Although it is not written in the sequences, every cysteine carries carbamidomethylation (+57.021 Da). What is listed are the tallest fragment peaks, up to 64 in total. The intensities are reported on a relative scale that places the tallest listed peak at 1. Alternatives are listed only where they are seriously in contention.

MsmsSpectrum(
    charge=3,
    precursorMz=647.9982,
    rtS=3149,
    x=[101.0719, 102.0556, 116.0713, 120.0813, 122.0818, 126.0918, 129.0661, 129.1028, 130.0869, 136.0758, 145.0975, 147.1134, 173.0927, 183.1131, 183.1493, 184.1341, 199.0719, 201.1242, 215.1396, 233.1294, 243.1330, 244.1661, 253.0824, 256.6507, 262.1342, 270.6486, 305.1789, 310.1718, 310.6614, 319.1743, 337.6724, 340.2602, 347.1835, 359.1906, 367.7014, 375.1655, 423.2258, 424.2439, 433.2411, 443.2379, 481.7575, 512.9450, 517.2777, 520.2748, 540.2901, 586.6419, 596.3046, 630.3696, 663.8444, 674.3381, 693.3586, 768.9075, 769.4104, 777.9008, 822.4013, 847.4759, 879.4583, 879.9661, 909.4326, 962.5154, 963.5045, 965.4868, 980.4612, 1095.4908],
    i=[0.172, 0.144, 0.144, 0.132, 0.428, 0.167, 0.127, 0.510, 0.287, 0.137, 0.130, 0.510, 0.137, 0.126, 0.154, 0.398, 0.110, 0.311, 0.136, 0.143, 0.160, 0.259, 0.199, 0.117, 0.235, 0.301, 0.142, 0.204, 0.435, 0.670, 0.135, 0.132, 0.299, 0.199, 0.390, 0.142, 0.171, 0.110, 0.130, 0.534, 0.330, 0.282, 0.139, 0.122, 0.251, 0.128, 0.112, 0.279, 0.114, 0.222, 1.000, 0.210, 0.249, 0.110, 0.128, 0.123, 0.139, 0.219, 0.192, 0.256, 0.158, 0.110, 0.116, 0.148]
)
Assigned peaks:
- 102.0556: imm(E)
- 129.1028: y1-18
- 130.0869: y1-17
- 136.0758: imm(Y)
- 145.0975: a2
- 147.1134: y1
- 173.0927: b2
- 201.1242: y2-17
- 262.1342: b5-17^2
- 270.6486: b5^2
- 310.1718: b6-18^2
- 310.6614: b6-17^2
- 319.1743: b6^2
- 347.1835: y6^2
- 359.1906: b7-17^2
- 367.7014: b7^2
- 375.1655: internal PYN
- 423.2258: internal PPLD
- 424.2439: b8^2
- 433.2411: y4
- 443.2379: b4
- 481.7575: b9^2
- 517.2777: b10^2
- 520.2748: internal PPPLD
- 540.2901: b5
- 596.3046: y5
- 693.3586: y6
- 822.4013: y7
- 847.4759: b8
- 909.4326: y8
- 962.5154: b9
- 1095.4908: y10
Possible peptides:
#1 TARNPPPLDASEPYNTAK	0.99
PTMs: none
Chemical formula: C84H132N24O29
Theoretical neutral mass: 1940.9592 Da
Precursor mass error: +7.0 ppm
Explained intensity: 61%
Neutral mass: 1940.973 Da

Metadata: The sample comes from Homo sapiens. Conditions of this sample: method: Q Exactive, LC-MS/MS. Digestion enzyme: trypsin. Fragmentation was carried out by HCD.